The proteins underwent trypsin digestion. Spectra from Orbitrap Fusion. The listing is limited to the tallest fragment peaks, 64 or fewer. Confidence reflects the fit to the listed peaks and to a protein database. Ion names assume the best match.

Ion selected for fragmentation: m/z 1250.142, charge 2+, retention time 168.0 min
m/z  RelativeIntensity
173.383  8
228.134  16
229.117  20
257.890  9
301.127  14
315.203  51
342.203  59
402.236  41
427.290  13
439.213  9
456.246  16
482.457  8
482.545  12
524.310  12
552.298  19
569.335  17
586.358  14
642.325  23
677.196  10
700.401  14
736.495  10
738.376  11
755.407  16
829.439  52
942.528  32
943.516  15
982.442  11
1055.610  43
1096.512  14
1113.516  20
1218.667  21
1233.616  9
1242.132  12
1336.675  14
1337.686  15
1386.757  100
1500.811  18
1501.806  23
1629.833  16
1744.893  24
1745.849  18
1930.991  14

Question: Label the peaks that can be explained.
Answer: 315.203: y3, 402.236: y4, 586.358: y6, 700.401: y7, 829.439: y8, 942.528: y9, 1055.610: y10, 1218.667: y11, 1386.757: y13, 1500.811: y14, 1629.833: y15, 1744.893: y16, 1930.991: y17, 229.117: b2, 342.203: b3, 569.335: b5, 755.407: b6, 1113.516: b9, 552.298: b5-NH3, 738.376: b6-NH3, 982.442: b8-NH3, 1096.512: b9-NH3, 228.134: int(IN), 456.246: int(DIIN), 1501.806: y14 isotope

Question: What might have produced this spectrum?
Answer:
1) IDIINWDENPAYLIENALSPAK, firm, 99%